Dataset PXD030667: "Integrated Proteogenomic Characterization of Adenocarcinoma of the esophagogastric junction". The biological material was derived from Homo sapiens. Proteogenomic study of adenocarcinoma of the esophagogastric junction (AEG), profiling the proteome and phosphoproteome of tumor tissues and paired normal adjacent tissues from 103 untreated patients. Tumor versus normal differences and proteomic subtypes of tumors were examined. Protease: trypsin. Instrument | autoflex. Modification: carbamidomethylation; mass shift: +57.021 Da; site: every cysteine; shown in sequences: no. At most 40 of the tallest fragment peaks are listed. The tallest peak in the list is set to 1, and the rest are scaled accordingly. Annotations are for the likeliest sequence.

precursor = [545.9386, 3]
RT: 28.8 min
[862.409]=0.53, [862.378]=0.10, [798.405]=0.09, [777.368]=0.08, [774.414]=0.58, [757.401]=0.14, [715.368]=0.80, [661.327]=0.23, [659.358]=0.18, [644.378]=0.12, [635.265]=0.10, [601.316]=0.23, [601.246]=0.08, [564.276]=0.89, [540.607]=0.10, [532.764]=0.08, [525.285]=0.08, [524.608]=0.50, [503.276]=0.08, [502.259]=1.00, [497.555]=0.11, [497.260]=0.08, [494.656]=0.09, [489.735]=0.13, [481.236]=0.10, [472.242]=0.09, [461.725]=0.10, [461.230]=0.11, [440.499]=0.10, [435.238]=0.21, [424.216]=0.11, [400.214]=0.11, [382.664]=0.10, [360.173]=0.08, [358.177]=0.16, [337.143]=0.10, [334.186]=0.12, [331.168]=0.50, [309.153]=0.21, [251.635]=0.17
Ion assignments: y4++ = 251.635, b6++ = 331.168, b3 = 334.186, PLM[Oxidation] internal = 358.177, b4 = 435.238, b8++ = 461.230, b9++ = 489.735, y4 = 502.259, precursor-CH4SO+++ = 524.608, b5 = 564.276, b6 = 661.327, y7 = 715.368, b7 = 774.414, y8-CH4SO = 798.405, y8 = 862.409
First choice: PHVTEPLM[Oxidation]GGVPETR
Probability: 99%
Competing matches: none found
Formula: C70H114N20O23S
Bonds covered: 8 of 14
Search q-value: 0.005
Protein: Anion exchange protein 2 (SLC4A2, P04920)
Species: Homo sapiens
Measured neutral mass: 1634.794 Da
Cleavage: one end was not made by the enzyme
Residues whose order the peaks leave open: P1-V3, G10-V11, P12-R15